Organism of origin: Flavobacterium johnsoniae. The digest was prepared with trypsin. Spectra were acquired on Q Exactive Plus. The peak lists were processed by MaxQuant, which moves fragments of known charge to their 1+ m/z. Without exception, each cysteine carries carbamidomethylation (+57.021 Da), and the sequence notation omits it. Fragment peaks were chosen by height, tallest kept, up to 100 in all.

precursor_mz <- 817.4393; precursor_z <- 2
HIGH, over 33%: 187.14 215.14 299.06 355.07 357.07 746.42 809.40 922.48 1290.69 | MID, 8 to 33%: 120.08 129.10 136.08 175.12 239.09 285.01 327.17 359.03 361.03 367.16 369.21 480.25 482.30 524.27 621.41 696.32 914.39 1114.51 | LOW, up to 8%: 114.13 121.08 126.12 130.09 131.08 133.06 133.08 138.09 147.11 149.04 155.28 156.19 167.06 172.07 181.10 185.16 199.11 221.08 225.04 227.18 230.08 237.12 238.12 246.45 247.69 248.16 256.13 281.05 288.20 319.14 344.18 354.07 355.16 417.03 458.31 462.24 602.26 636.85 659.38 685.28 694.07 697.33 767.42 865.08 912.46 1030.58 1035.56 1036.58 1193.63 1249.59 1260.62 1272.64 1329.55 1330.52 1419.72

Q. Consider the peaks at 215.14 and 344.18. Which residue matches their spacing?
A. gap=129.04; residue=glutamate (E); residue mass=129.04

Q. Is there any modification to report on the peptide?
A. None.

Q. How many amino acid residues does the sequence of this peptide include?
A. It contains 15 residues.

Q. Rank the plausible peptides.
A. TIEPGTLIIGDFETK - 0.99

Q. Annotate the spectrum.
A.
147.11 → y1 +K
248.16 → y2 +T
524.27 → y4 +FE
696.32 → y6 +GD
809.40 → y7 +I
922.48 → y8 +I
1035.56 → y9 +L
1193.63 → y11 +GT
1290.69 → y12 +P
1419.72 → y13 +E
215.14 → b2 +TI
344.18 → b3 +E
129.10 → y1-18
130.09 → y1-17
636.85 → y12-18^2
480.25 → b5-18
187.14 → a2
227.18 → internal-LI
238.12 → internal-PGT-18
256.13 → internal-PGT
369.21 → internal-PGTL
482.30 → internal-PGTLI
120.08 → imm F

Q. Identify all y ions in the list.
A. y1, y2, y4, y6, y7, y8, y9, y11, y12 and y13.

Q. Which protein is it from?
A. T9SS C-terminal target domain-containing protein (SAMN05444388_108162, A0A1M6PPE8), residues 83 to 97; it is shared, with other genes numbering 1.

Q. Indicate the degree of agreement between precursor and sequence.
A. +1.8 ppm, based on a calculated m/z of 817.4378.

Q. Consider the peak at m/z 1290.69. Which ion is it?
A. The ion observed at m/z 1290.69 is y12. It represents the last 12 residues (PGTLIIGDFETK), charge 1+.